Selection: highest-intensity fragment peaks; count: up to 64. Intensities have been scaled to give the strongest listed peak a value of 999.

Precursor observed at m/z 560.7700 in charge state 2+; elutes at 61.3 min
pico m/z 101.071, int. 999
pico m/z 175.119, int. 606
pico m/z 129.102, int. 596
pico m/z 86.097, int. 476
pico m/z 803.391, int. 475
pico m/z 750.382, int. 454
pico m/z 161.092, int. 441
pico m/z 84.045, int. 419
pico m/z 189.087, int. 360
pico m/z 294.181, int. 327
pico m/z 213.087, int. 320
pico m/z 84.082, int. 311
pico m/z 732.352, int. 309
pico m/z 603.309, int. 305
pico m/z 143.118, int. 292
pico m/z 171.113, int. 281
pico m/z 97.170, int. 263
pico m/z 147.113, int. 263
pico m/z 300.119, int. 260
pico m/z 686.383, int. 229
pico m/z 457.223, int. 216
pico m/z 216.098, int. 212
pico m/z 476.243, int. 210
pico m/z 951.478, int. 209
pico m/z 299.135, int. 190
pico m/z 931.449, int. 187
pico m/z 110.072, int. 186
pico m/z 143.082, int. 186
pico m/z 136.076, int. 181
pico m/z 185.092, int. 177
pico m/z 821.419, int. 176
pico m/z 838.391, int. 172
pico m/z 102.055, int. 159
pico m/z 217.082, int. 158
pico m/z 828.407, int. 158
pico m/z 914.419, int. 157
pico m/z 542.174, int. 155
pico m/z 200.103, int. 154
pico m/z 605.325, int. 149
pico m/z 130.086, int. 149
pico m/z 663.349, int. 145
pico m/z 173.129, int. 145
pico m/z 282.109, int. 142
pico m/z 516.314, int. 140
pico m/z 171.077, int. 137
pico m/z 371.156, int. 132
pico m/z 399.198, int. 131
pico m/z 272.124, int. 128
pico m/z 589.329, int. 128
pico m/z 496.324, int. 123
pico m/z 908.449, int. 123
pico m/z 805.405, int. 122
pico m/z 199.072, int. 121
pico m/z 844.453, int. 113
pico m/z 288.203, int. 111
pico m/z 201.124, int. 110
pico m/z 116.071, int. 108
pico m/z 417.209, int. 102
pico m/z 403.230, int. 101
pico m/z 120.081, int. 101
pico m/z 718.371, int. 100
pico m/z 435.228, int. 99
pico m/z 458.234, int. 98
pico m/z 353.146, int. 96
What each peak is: 175.12 is y(1) +R, 288.20 is y(2) +L, 516.31 is y(4) +EV, 663.35 is y(5) +M(+15.99), 750.38 is y(6) +S, 821.42 is y(7) +A, 908.45 is y(8) +S, 213.09 is b(2) +(+26.02)-EG, 300.12 is b(3) +S, 371.16 is b(4) +A, 686.38 is y(6)-CH4SO, 844.45 is y(8)-CH4SO, 282.11 is b(3)-H2O, 353.15 is b(4)-H2O, 185.09 is a(2), 272.12 is a(3), 216.10 is internal GSA, 84.05 is immonium E-H2O, 86.10 is immonium L/I, 102.06 is immonium E
Proposed sequence: (+26.02)-EGSASM(+15.99)EVLR
Match confidence: 0.85
Matched intensity: 32%
Bonds covered: 7 of 9
Residues whose order the peaks leave open: E1-G2, E7-V8

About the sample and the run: Material from Drosophila melanogaster was analysed. The sample: strain: S2R+; material: cells; genotype: control knockdown (lacZ dsRNA). Proteolysis was carried out with trypsin. How were the spectra acquired? On Q Exactive Plus, using HCD.